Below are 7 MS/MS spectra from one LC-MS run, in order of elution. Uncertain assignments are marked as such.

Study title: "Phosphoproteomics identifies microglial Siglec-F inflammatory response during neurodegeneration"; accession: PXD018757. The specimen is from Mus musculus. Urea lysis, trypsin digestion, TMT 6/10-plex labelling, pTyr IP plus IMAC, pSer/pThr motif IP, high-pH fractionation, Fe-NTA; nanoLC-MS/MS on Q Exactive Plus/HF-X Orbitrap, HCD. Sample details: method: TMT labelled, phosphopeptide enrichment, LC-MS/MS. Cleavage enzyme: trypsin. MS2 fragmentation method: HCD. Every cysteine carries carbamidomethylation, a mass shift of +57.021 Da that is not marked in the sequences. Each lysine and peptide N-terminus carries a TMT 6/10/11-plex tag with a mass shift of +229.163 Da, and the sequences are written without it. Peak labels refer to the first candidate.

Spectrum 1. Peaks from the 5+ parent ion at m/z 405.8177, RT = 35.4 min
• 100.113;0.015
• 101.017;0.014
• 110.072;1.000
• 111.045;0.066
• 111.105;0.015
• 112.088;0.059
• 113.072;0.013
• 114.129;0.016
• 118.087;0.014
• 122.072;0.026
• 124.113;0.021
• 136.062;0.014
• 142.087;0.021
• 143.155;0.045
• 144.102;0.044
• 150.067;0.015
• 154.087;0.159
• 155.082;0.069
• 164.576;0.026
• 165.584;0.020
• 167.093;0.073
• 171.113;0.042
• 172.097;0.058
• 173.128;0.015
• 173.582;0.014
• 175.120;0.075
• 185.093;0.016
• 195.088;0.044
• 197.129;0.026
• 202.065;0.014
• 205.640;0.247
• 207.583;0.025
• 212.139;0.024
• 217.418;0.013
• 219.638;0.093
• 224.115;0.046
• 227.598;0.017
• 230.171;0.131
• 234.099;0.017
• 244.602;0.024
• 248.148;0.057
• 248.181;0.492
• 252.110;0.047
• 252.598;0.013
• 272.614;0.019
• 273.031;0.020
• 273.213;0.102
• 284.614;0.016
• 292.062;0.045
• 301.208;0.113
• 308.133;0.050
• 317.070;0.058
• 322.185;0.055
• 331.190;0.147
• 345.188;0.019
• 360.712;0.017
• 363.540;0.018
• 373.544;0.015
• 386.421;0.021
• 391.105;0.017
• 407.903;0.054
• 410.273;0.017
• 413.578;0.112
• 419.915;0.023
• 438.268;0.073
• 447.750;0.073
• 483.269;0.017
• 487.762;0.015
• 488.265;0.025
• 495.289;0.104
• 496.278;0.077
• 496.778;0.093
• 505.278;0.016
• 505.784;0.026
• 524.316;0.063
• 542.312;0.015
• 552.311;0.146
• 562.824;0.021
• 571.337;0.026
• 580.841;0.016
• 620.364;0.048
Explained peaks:
y1: 175.120
y2: 322.185
b1: 301.208
b2: 438.268
b2(2+): 219.638
y6-H2O(2+): 505.784
a1: 273.213
a2: 410.273
imm(H): 110.072
imm(R-NH3): 112.088
whole tag: 230.171
Likeliest peptide: AHQMHYADYKFR 90%
Modifications: only the fixed ones
Observed mass: 2024.052 Da

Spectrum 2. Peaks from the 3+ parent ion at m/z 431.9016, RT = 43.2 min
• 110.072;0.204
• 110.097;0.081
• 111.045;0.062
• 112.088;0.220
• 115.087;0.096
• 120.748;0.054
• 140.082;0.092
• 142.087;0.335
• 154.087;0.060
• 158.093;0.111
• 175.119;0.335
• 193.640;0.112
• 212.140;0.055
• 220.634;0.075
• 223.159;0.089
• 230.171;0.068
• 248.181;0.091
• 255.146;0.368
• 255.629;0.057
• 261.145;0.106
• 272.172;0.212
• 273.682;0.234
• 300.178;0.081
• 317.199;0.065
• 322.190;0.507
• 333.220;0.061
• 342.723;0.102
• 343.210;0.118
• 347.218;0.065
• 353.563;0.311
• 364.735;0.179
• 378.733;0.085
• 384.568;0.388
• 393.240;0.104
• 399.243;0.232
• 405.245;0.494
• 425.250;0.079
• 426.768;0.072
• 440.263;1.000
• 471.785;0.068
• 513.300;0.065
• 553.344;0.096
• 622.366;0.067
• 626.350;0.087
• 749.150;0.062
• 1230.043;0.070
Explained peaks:
y1: 175.119
y2: 272.172
y3: 343.210
y4: 440.263
y4(2+): 220.634
y5: 553.344
b1(2+): 193.640
y1-NH3: 158.093
y2-NH3: 255.146
y6-H3PO4: 622.366
b4-H3PO4(2+): 322.190
b5-H3PO4(2+): 378.733
prec-H3PO4(3+): 399.243
imm(R-NH3): 112.088
whole tag: 230.171
Likeliest peptide: RSTS[Phospho]LPAPR 85% or RST[Phospho]SLPAPR 5% or RS[Phospho]TSLPAPR 5%
The site of the modification is ambiguous.
Modifications: phosphorylation on S4
Observed mass: 1292.683 Da

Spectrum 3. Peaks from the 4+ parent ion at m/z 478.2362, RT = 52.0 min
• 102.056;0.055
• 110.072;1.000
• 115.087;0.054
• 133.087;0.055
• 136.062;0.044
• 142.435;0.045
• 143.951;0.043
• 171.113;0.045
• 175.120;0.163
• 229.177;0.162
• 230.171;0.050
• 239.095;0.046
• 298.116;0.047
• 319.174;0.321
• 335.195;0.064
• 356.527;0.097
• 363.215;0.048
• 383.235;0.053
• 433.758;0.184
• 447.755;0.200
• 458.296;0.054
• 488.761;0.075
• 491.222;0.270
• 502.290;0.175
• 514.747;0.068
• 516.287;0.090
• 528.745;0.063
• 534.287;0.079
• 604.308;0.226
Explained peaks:
y1: 175.120
y3: 319.174
y5: 491.222
y6: 604.308
b6(2+): 528.745
internal-LG: 171.113
imm(E): 102.056
imm(H): 110.072
whole tag: 230.171
Likeliest peptide: RVM[Oxidation]S[Phospho]QEHLLGDGSR 90%
Modifications: oxidation on M3 and phosphorylation on S4
Observed mass: 1908.916 Da

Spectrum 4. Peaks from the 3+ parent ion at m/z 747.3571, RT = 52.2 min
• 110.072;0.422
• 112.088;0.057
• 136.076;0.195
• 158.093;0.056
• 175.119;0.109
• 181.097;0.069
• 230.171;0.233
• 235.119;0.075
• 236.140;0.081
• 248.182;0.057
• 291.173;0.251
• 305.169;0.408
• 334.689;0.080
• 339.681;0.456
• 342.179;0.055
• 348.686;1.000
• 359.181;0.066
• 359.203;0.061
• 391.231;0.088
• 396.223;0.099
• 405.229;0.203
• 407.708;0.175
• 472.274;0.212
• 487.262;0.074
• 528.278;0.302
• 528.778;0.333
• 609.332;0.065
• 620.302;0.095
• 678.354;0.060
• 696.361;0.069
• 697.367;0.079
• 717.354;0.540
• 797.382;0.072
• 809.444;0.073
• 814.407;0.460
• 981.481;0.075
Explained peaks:
y1: 175.119
y3: 359.203
y6: 620.302
y7: 717.354
y7(2+): 359.181
y8: 814.407
y8(2+): 407.708
b2: 472.274
b3: 609.332
b3(2+): 305.169
b4: 696.361
b4(2+): 348.686
b5: 809.444
b5(2+): 405.229
y1-NH3: 158.093
y3-NH3: 342.179
y8-NH3: 797.382
b4-H2O: 678.354
b4-H2O(2+): 339.681
b5-H2O(2+): 396.223
b7-H3PO4(2+): 528.278
imm(H): 110.072
imm(R-NH3): 112.088
imm(Y): 136.076
whole tag: 230.171
b7-H3PO4(2+) M+1: 528.778
Likeliest peptide: NQHSLYT[Phospho]ATTPPSSSPSR 60% or NQHSLYTATT[Phospho]PPSSSPSR 30%
The site of the modification is ambiguous.
Observed mass: 2239.049 Da

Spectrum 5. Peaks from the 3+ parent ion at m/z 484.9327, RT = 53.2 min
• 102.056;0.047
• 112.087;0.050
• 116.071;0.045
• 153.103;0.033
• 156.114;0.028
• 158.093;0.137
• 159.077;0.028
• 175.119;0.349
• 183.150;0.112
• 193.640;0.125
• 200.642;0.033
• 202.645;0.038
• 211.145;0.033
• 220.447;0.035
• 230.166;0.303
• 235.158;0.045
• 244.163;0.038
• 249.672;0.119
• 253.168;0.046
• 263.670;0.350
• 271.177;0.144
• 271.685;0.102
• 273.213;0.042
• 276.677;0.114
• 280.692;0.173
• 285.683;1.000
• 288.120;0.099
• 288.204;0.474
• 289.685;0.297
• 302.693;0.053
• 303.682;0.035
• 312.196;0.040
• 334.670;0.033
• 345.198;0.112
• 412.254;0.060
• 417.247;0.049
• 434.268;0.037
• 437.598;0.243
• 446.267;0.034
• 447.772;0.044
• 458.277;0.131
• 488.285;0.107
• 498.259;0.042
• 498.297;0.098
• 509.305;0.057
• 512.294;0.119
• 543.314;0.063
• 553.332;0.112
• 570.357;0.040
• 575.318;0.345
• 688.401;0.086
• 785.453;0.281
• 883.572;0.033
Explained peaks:
y1: 175.119
y2: 288.204
y3: 417.247
y4: 488.285
y5: 575.318
y6: 688.401
y7: 785.453
b1(2+): 193.640
b2(2+): 244.163
b3(2+): 334.670
y1-NH3: 158.093
y2-NH3: 271.177
b2-H2O(2+): 235.158
b3-H3PO4: 570.357
b3-H3PO4(2+): 285.683
b6-H3PO4(2+): 434.268
internal-SA: 159.077
internal-PL-CO: 183.150
internal-PL: 211.145
internal-SAE: 288.120
internal-PLSAE: 498.259
imm(E): 102.056
imm(R-NH3): 112.087
Likeliest peptide: RTT[Phospho]PLSAEIR 80% or RT[Phospho]TPLSAEIR 20%
The site of the modification is ambiguous.
Observed mass: 1451.776 Da

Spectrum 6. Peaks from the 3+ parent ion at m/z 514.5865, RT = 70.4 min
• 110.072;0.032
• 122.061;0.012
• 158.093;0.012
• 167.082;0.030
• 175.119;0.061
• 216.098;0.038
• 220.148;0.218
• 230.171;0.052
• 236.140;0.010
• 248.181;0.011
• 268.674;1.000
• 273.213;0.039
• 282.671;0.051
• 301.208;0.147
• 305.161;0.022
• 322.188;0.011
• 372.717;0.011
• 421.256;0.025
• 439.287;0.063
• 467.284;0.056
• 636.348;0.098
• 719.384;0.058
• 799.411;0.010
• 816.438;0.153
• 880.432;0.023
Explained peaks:
y1: 175.119
y2: 322.188
y3: 421.256
y5: 636.348
y7: 880.432
b1: 301.208
y1-NH3: 158.093
y2-NH3: 305.161
y6-CH4SO: 719.384
y7-CH4SO: 816.438
b3-H3PO4: 467.284
a1: 273.213
whole tag: 230.171
Likeliest peptide: APS[Phospho]PPM[Oxidation]SQVFR 99%
Modifications: phosphorylation on S3 and oxidation on M6
Observed mass: 1540.738 Da

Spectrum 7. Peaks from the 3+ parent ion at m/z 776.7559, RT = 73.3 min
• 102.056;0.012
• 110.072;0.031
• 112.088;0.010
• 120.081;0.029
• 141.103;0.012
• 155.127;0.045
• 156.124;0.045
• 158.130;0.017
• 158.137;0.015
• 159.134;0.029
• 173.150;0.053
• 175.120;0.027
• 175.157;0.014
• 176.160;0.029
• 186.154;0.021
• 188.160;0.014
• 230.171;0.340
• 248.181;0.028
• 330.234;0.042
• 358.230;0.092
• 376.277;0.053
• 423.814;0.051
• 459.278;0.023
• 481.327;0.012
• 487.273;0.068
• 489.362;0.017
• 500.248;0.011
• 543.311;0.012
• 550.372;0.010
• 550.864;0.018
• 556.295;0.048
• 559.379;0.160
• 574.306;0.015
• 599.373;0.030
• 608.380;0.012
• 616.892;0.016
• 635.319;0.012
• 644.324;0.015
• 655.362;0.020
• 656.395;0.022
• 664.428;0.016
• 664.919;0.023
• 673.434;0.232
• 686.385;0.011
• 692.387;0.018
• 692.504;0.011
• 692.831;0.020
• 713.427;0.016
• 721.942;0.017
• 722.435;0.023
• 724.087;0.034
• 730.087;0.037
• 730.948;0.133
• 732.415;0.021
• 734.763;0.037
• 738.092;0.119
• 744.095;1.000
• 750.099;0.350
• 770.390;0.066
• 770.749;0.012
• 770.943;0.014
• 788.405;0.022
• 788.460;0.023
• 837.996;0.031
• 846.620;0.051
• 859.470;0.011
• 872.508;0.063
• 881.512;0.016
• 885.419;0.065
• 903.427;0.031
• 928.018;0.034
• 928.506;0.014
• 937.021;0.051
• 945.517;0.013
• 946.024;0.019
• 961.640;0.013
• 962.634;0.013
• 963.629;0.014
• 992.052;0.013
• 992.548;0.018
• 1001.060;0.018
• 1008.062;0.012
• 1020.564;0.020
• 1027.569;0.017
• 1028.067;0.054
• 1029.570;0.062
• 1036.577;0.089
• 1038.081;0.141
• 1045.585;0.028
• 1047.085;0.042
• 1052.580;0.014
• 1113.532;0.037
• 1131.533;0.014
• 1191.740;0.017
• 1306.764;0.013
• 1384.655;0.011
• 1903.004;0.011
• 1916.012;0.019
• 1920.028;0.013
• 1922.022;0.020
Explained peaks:
y1: 376.277
y2: 489.362
y3: 846.620
y3(2+): 423.814
y4: 961.640
y4(2+): 481.327
y5(2+): 559.379
y6(2+): 616.892
y7(2+): 673.434
y8(2+): 730.948
y9(2+): 788.460
y10(2+): 837.996
b1: 358.230
b2: 487.273
y5-H2O(2+): 550.372
y5-NH3(2+): 550.864
y6-NH3(2+): 608.380
y7-H2O(2+): 664.428
y7-NH3(2+): 664.919
y8-H2O(2+): 721.942
y8-NH3(2+): 722.435
y11-H3PO4(2+): 872.508
y12-H3PO4(2+): 937.021
b3-H3PO4: 556.295
b4-H3PO4: 655.362
b5-H3PO4: 770.390
b6-H3PO4: 885.419
b8-H3PO4: 1113.532
b9-H3PO4(2+): 635.319
b10-H3PO4: 1384.655
b10-H3PO4(2+): 692.831
a1: 330.234
a2: 459.278
prec-H3PO4(3+): 744.095
prec-H2O(3+): 770.749
internal-DLDR: 500.248
imm(E): 102.056
imm(R-NH3): 112.088
whole tag: 230.171
Likeliest peptide: QES[Phospho]VDDLDRDKLK 99%
Modifications: phosphorylation on S3
Observed mass: 2327.246 Da